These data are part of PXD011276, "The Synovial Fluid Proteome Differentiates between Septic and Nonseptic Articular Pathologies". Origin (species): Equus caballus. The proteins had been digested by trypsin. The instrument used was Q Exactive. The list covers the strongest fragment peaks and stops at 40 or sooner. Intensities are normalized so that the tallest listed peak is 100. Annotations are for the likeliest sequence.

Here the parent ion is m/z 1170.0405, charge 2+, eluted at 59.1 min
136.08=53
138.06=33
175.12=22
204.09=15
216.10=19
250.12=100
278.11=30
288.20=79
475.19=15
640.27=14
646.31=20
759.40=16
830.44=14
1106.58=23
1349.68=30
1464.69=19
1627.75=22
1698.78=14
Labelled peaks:
m/z 136.08: immonium Y
m/z 175.12: y1
m/z 288.20: y2
m/z 646.31: y5
m/z 759.40: y6
m/z 830.44: y7
m/z 1106.58: y9
m/z 1349.68: y12
m/z 1464.69: y13
m/z 1627.75: y14
m/z 1698.78: y15
Match: YWQYAYDGADYLALNEDLR, 0.50 or YWQYAYDGADYIALNEDLR, 0.50
Mass alone cannot separate the I and L versions.